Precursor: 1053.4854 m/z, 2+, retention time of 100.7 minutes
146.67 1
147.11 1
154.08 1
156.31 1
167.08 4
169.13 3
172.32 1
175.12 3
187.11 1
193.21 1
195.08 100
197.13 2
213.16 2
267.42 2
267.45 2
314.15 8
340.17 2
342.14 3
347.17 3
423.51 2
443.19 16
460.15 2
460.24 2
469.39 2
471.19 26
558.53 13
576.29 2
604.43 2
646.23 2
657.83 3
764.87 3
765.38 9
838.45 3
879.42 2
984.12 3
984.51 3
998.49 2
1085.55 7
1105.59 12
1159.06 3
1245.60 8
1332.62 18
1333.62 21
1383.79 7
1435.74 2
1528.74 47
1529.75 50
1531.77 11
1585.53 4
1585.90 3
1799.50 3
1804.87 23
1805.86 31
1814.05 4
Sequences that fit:
#1 (ac)-QMFEPVSC(cam)TFTYLLGDR	0.99
Monoisotopic mass: 2104.9598 Da
Precursor error: -1.7 ppm
Intensity explained: 44%
Precursor neutral mass: 2104.956 Da
Order not fixed by the main ion series: Q1-M2, F3-E4, P5-V6, F10-L14, G15-D16
Peak identities:
- y1, 175.12
- y3, 347.17
- y8, 984.51
- y9, 1085.55
- y10, 1245.60
- y11, 1332.62
- y13, 1528.74
- y13^2+, 764.87
- y15, 1804.87
- y11 iso1, 1333.62
- y13 iso1, 1529.75
- y15 iso1, 1805.86

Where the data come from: The sample is from Homo sapiens. Recorded for this sample: strain: NB4; material: cells; medium: RPMI-1640; method: label-free nanoLC-MS/MS, Q Exactive, Top10 HCD. Digestion was done with trypsin. Fragmentation technique: HCD.